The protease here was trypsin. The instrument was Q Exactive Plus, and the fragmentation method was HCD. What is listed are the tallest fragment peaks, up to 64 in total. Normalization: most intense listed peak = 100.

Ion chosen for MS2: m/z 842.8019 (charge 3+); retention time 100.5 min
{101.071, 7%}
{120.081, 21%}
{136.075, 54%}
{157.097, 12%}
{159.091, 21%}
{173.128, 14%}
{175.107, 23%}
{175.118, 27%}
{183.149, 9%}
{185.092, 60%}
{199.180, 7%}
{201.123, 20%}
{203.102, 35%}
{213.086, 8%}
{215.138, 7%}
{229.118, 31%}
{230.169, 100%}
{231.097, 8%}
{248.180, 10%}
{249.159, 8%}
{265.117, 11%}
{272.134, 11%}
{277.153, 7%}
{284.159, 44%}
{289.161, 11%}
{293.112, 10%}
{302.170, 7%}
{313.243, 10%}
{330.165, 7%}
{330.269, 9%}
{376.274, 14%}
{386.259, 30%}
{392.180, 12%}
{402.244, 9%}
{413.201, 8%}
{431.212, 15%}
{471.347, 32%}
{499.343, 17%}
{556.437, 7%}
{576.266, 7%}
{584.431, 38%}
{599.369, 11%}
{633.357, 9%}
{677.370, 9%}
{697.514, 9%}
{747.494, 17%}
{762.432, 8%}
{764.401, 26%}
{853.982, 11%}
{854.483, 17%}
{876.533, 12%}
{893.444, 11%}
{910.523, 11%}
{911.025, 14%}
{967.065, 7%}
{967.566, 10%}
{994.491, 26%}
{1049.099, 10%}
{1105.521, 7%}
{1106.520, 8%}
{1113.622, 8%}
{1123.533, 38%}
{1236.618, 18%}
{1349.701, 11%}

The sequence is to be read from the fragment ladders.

The precursor's neutral mass is 2525.384 Da, given m/z 842.8019 and charge 3+.

We read the y series from the C-terminus, starting from water plus a proton (19.018):
y1 175.118: +156.100 = R
y2 289.161: +114.043 = N
y3 402.244: +113.083 = L/I
y5 677.370: +275.126 = a gap that could be F + Q
y6 764.401: +87.031 = S
y7 893.444: +129.043 = E
y8 994.491: +101.047 = T
y9 1123.533: +129.042 = E
y10 1236.618: +113.085 = L/I
y11 1349.701: +113.083 = L/I
From: last y ion; to: whole peptide (MH+); difference: 1176.69 = an unresolved gap

b fragments, read from the N-terminus, starting with one proton (1.007):
b2 203.102: +202.095 = a gap that could be A + M, or T + T
b3 302.170: +99.068 = V
b4 431.212: +129.042 = E

b 431.212 plus y 1349.701 differs from the neutral mass plus two protons by 746.49 = an unresolved gap

These steps get as far as [gap 202.095]VE[gap 746.49]LLETES[gap 275.126]LNR, leaving the gaps open. Read L as L or I.

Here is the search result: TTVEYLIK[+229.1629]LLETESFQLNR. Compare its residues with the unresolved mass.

TT accounts for the 202.095 gap (calc. 202.095).
YLIK[+229.1629] accounts for the 746.49 gap (calc. 746.489).
FQ accounts for the 275.126 gap (calc. 275.127).
The peptide's calculated mass is 2525.394 Da.

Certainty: firm, 99%
Peak assignments:
101.071: immonium Q
120.081: immonium F
136.075: immonium Y
173.128: int(TV-CO)
175.107: a2
175.118: y1
185.092: b2-H2O
201.123: int(TV)
203.102: b2
213.086: int(ET-H2O)
229.118: int(VE)
230.169: cleaved tag
231.097: int(ET)
249.159: int(YL-CO)
265.117: int(EY-CO)
272.134: y2-NH3
277.153: int(YL)
284.159: b3-H2O
289.161: y2
293.112: int(EY)
302.170: b3
330.165: int(TVE)
392.180: int(VEY)
402.244: y3
413.201: b4-H2O
431.212: b4
471.347: int(IK[+229.1629])
576.266: b5-H2O
584.431: int(LIK[+229.1629])
677.370: y5
697.514: int(LIK[+229.1629]L)
747.494: int(YLIK[+229.1629])
764.401: y6
853.982: y12 2+
854.483: y12 2+ iso1
893.444: y7
910.523: y13 2+
911.025: y13 2+ iso1
967.065: y14 2+
967.566: y14 2+ iso1
994.491: y8
1105.521: y9-H2O
1106.520: y9-H2O iso1
1123.533: y9
1236.618: y10
1349.701: y11